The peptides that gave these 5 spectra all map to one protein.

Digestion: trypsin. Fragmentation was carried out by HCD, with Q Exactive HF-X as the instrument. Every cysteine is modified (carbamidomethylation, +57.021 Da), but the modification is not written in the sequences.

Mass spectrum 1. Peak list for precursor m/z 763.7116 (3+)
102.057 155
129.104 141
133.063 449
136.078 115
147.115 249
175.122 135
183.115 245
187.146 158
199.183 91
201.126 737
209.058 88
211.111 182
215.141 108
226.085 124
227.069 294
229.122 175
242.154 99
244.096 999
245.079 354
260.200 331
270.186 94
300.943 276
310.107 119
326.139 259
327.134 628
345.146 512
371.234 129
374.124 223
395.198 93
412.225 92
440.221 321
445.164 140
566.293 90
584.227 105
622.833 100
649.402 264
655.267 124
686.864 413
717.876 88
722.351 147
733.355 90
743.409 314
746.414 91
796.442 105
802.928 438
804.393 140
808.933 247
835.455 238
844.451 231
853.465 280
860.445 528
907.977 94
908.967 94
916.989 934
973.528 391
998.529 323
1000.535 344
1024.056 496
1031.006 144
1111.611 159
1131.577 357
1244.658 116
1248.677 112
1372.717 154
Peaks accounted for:
- 175.12: y1 +R
- 796.44: y6
- 853.47: y7 +G
- 1000.54: y8 +F
- 1131.58: y9 +M
- 566.29: y9++
- 1244.66: y10 +I
- 622.83: y10++
- 1372.72: y12 +GA
- 686.86: y12++
- 743.41: y13++ +L
- 808.93: y14++ +M
- 844.45: y15++ +A
- 908.97: y16++ +E
- 1031.01: y18++ +DE
- 229.12: b2 +EV
- 835.46: y7-H2O
- 211.11: b2-H2O
- 326.14: b3-H2O
- 584.23: b5-H2O
- 655.27: b6-H2O
- 102.06: a1
- 201.13: a2
- 242.15: LGA internal
- 374.12: DEE internal
- 445.16: DEEA internal
Ranked matches:
#1 EVDEEAMLGAIMFGHEEIIR, 99%

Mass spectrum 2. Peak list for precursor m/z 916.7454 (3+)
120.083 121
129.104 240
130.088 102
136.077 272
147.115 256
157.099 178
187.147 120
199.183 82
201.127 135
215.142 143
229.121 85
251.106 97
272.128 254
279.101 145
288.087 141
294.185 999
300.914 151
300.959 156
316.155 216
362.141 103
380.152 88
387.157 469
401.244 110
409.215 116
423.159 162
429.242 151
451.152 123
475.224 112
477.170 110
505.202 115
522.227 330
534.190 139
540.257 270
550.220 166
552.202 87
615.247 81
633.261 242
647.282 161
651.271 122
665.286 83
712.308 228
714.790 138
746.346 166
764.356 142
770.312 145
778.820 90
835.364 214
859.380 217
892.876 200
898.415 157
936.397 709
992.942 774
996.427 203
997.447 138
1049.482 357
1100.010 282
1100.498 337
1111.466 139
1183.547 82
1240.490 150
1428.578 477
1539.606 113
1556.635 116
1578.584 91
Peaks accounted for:
- 147.12: y1 +K
- 294.19: y2 +F
- 409.22: y3 +D
- 540.26: y4 +M
- 712.31: y6 +GD
- 859.38: y7 +F
- 996.43: y8 +H
- 1111.47: y9 +D
- 1428.58: y12 +GME
- 714.79: y12++
- 1556.64: y13 +Q
- 778.82: y13++
- 835.36: y14++ +I
- 892.88: y15++ +D
- 936.40: y16++ +S
- 992.94: y17++ +L
- 1049.48: y18++ +I
- 1100.01: y19++ +T
- 157.10: b2 +VG
- 272.13: b3 +D
- 387.16: b4 +D
- 550.22: b5 +Y
- 651.27: b6 +T
- 764.36: b7 +I
- 130.09: y1-NH3
- 1539.61: y13-NH3
- 770.31: y13-NH3++
- 633.26: b6-H2O
- 746.35: b7-H2O
- 129.10: a2
- 522.23: a5
- 187.15: TI-CO internal
- 201.13: LS internal
- 215.14: TI internal
- 229.12: DI internal
- 251.11: DY-CO internal
- 279.10: DY internal
- 288.09: GDD internal
- 316.16: LSD internal
- 362.14: DYT-H2O internal
- 380.15: DYT internal
- 429.24: ILSD internal
- 451.15: GDDY internal
- 120.08: immonium F
- 136.08: immonium Y
Ranked matches:
#1 VGDDYTILSDIQGMEDHFGDMDFK, 99%

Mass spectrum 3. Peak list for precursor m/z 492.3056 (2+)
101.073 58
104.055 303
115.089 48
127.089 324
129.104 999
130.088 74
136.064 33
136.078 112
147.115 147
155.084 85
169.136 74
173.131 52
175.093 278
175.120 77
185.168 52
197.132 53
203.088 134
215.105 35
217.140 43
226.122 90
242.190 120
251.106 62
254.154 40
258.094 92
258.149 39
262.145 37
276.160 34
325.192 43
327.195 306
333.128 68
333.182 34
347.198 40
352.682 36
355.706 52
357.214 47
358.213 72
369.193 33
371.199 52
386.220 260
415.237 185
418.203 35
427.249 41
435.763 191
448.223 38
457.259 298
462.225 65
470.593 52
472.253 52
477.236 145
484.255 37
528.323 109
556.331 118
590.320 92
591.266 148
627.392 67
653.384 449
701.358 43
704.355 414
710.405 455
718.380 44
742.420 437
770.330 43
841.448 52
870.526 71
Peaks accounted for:
- 147.12: y1 +K
- 358.21: y4 +PGG
- 415.24: y5 +G
- 528.32: y6 +I
- 627.39: y7 +V
- 742.42: y8 +D
- 435.76: y9++ +K
- 242.19: b2 +IK
- 129.10: y1-H2O
- 130.09: y1-NH3
- 427.25: y9-NH3++
Ranked matches:
#1 IKDVIGPGGK, 99%
Likely also present: LKQYPQQLSGGEK, 3+, precursor 492.61. Ions: y2 276.16, y3 333.18, y5 477.24, y6 590.32, y7 718.38

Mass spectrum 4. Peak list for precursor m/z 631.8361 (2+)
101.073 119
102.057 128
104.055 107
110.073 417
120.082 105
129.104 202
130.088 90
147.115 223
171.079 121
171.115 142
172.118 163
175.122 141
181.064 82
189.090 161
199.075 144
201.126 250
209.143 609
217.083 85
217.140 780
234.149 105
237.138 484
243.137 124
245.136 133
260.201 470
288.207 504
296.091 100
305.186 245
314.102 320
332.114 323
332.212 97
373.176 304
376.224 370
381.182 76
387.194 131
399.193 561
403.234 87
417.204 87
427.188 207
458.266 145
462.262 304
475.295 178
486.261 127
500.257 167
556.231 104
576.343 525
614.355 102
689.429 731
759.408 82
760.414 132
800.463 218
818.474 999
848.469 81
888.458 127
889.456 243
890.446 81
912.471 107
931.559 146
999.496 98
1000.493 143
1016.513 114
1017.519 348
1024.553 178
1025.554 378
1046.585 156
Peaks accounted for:
- 147.12: y1 +K
- 305.19: y3 +GT
- 376.22: y4 +A
- 475.30: y5 +V
- 576.34: y6 +T
- 689.43: y7 +L
- 818.47: y8 +E
- 931.56: y9 +I
- 1046.59: y10 +D
- 217.08: b2 +ES
- 332.11: b3 +D
- 129.10: y1-H2O
- 130.09: y1-NH3
- 458.27: y5-NH3
- 800.46: y8-H2O
- 199.08: b2-H2O
- 314.10: b3-H2O
- 427.19: b4-H2O
- 556.23: b5-H2O
- 102.06: a1
- 189.09: a2
Ranked matches:
#1 ESDIELTVAGTK, 99%
Likely also present: MIQEENLDIR, 2+, precursor 630.82. Ions: y1 175.12, b2 245.14, y2 288.21, y3 403.23, y6 759.41, y7 888.46, y8 1016.51

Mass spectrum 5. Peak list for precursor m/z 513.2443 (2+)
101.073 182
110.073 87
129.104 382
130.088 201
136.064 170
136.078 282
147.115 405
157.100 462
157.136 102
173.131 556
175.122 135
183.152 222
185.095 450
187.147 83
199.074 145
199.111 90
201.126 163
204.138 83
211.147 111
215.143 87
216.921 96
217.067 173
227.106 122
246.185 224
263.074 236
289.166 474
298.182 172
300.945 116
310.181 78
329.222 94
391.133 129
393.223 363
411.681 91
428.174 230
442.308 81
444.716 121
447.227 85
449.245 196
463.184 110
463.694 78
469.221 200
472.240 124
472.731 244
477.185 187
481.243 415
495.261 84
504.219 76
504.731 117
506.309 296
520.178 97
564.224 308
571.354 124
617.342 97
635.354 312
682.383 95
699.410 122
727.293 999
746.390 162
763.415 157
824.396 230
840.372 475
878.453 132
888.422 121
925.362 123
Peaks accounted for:
- 147.12: y1 +K
- 246.19: y2 +V
- 393.22: y3 +M(+15.99)
- 506.31: y4 +I
- 635.35: y5 +E
- 763.42: y6 +Q
- 263.07: b2 +M(+15.99)D
- 391.13: b3 +Q
- 520.18: b4 +E
- 129.10: y1-H2O
- 130.09: y1-NH3
- 329.22: y3-CH4SO
- 442.31: y4-CH4SO
- 571.35: y5-CH4SO
- 617.34: y5-H2O
- 699.41: y6-CH4SO
- 746.39: y6-NH3
- 199.07: b2-CH4SO
- 481.24: parent-CH4SO++
- 504.73: parent-NH3++
- 101.07: immonium Q
Ranked matches:
#1 M(+15.99)DQEIM(+15.99)VK, 99%

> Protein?
Polyribonucleotide nucleotidyltransferase (pnp, A0A1D2KHP7, Brochothrix thermosphacta).

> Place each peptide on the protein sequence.
ESDIELTVAGTK (171-182), EVDEEAMLGAIMFGHEEIIR (194-213), VGDDYTILSDIQGMEDHFGDMDFK (475-498), IKDVIGPGGK (569-578), MDQEIMVK (672-679).

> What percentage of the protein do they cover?
11% (74 of 703 residues).